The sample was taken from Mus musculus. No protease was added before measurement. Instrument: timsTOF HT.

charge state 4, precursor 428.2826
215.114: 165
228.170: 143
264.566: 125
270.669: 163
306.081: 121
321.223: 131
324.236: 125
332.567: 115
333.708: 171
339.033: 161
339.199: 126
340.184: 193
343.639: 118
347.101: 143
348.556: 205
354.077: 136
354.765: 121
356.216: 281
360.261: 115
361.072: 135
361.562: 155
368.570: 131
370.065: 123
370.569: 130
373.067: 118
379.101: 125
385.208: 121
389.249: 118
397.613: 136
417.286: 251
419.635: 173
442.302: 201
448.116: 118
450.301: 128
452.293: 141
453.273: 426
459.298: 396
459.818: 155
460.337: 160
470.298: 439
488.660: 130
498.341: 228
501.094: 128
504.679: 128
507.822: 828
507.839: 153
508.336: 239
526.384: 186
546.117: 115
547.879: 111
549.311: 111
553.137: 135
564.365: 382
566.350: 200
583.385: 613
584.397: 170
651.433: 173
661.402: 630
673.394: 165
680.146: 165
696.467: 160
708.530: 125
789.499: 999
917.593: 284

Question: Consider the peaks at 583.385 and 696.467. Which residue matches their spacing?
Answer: Taking the difference yields 113.082, in agreement with leucine or isoleucine (L/I), residue mass 113.084.

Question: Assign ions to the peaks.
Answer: 789.499 -> y6, 507.822 -> y8²⁺, 661.402 -> y5, 583.385 -> b5, 470.298 -> b4, 453.273 -> b4-NH3, 459.298 -> y7²⁺, 564.365 -> y9²⁺, 917.593 -> y7, 356.216 -> ELL internal, 442.302 -> a4, 566.350 -> b5-NH3, 340.184 -> b3-NH3, 526.384 -> KKLR internal, 651.433 -> b11-NH3²⁺, 696.467 -> b6, 228.170 -> b2, 452.293 -> b4-H2O, 339.199 -> b3-H2O

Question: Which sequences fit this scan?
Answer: {"KVELLLPKKLRPLY": "near certain, 99%"}

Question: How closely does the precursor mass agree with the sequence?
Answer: Taking 428.2815 as the calculated m/z, the error equals +2.7 ppm.

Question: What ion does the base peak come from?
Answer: The peak at m/z 789.499 is y6: the last 6 residues (KLRPLY), charge 1+.